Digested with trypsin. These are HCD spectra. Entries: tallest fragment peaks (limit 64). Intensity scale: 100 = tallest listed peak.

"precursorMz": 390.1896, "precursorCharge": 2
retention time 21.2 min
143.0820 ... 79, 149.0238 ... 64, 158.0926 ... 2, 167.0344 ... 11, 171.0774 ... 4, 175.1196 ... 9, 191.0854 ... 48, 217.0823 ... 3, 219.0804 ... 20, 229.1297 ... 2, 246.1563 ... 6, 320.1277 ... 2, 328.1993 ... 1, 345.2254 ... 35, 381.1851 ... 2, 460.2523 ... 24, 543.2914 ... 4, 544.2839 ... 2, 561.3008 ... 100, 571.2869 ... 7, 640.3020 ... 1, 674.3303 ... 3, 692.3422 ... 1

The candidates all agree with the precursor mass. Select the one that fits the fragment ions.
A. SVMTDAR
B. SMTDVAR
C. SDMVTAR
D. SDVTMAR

Answer: B
Matched b and y ions by option: 3 for A, 8 for B, 3 for C and 3 for D.

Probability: 0.99
Ions assigned: 561.3008 [y5]; 191.0854 [a2]; 345.2254 [y3]; 460.2523 [y4]; 219.0804 [b2]; 175.1196 [y1]; 246.1563 [y2]; 543.2914 [y5-H2O]; 674.3303 [y6-H2O]; 217.0823 [internal TD]; 229.1297 [y2-NH3]; 320.1277 [b3]; 381.1851 [parent-H2O++]; 158.0926 [y1-NH3]; 692.3422 [y6]; 328.1993 [y3-NH3]